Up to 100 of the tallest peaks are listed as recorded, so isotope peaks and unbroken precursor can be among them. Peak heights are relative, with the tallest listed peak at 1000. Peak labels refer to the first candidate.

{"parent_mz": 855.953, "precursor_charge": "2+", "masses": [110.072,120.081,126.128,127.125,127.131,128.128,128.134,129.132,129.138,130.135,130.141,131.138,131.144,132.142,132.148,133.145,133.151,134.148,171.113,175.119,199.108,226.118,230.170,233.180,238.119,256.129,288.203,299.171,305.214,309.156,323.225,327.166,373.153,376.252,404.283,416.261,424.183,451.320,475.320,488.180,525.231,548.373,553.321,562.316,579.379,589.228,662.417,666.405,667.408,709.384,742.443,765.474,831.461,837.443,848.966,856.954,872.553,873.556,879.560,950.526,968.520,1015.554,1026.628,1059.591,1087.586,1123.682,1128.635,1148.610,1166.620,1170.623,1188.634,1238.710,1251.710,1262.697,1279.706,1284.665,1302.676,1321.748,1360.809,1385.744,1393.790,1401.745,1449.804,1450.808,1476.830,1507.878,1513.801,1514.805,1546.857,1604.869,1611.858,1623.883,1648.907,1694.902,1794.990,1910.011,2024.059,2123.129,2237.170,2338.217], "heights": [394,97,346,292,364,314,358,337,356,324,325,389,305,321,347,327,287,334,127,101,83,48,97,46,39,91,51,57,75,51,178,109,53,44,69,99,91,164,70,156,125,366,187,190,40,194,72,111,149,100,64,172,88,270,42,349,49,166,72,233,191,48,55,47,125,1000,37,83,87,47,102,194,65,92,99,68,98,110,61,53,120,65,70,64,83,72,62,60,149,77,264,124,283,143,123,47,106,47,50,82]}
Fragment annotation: imm(H) = 110.072; imm(F) = 120.081; reporter = 126.128; reporter = 127.125; reporter = 127.131; reporter = 128.128; reporter = 128.134; reporter = 129.132; reporter = 129.138; reporter = 130.135; reporter = 130.141; reporter = 131.138; reporter = 131.144; reporter = 132.142; reporter = 132.148; reporter = 133.145; reporter = 133.151; reporter = 134.148; a(2) = 171.113; y(1) = 175.119; b(2) = 199.108; b(3)-18 = 238.119; b(3) = 256.129; y(2) = 288.203; a(4) = 299.171; b(4)-18 = 309.156; b(4) = 327.166; y(3) = 416.261; b(6)-64 = 525.231; y(4) = 553.321; b(6) = 589.228; y(5) = 666.405; y(6) = 765.474
Likeliest peptide: TPGAM[Oxidation]DPFLVLHQLR (prob. 99%)
Modified residues: oxidation on M5
Chemical formula: C77H123N21O21S
Theoretical neutral mass: 1709.8923 Da
Intensity explained: 48%
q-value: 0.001

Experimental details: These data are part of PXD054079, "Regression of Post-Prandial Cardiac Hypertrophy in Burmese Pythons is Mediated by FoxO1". Organism of origin: Python bivittatus. The study asks how post-prandial cardiac hypertrophy in Burmese pythons regresses during fasting after a meal. Python ventricular tissue from several feeding timepoints (2 pythons per timepoint, 2 preparations per ventricle) was profiled by TMT-based proteomics alongside transcriptomics, and FoxO1 function was tested in cultured cardiomyocytes treated with post-fed python plasma. The sample: material: heart ventricle tissue; mixed: pooled feeding timepoints (TMT multiplex). Proteolysis: trypsin. Instrument for these spectra: Q Exactive HF-X. The peak lists were processed by MaxQuant, which moves fragments of known charge to their 1+ m/z.